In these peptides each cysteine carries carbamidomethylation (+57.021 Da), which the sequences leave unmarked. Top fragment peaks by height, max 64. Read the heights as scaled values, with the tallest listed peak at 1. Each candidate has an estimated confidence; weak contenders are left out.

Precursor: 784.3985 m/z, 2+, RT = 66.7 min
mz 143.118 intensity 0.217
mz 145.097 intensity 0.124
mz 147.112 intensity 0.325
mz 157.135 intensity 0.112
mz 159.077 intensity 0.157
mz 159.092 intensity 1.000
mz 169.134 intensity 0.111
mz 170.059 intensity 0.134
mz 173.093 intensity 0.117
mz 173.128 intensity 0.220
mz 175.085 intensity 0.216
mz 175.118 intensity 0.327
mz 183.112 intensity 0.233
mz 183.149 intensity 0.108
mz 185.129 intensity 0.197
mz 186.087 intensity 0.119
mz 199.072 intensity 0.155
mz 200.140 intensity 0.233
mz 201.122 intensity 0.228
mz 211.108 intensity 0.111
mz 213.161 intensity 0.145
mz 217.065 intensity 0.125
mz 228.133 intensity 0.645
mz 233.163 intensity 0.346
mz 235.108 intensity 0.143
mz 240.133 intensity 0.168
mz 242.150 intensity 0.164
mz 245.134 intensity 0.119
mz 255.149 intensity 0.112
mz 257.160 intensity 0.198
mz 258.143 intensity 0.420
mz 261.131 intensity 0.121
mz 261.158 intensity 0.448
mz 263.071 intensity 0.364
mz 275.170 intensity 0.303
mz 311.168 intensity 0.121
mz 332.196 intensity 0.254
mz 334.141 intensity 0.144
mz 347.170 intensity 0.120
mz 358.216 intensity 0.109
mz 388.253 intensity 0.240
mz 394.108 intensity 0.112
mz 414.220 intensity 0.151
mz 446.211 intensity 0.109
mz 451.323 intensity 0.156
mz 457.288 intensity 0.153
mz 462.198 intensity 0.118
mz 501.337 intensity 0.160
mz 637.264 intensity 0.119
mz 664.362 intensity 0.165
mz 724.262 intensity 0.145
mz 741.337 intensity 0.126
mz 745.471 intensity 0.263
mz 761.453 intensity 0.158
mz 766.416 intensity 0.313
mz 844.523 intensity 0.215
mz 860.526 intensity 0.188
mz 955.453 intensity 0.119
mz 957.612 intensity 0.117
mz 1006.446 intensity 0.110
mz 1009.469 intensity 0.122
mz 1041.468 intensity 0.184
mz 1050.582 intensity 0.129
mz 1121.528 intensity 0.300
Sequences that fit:
#1 M[+15.9949]DM[+15.9949]SNIVLMLIQK - 0.60
#2 M[+15.9949]DMSNIVLM[+15.9949]LIQK - 0.40
From protein: A-kinase anchor protein 4 (AKAP4, Q5JQC9)
Residues: 624-636
Organism: Homo sapiens
Neutral mass: 1566.782 Da
Peak annotations, assuming the first: y1 (147.11); b2-CH4SO (199.07); y2-H2O (257.16); y2-NH3 (258.14); b2 (263.07); y2 (275.17); y3 (388.25); y4 (501.34); b6 (724.26); y7 (844.52); y8 (957.61)

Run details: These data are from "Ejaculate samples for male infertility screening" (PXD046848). Sample species: Homo sapiens. The study compares the proteome of whole ejaculate with the proteomes of seminal plasma and spermatozoa separated from the same ejaculate. The aim is to judge whether ejaculate can serve as a simple specimen for protein markers of male fertility. Semen came from three healthy normozoospermic fertile donors; each fraction was measured by label-free shotgun proteomics with technical replicate injections. The sample: material: spermatozoa; clinical group: healthy normozoospermic fertile. The proteins were cleaved with trypsin. Instrument for these spectra: Q Exactive HF.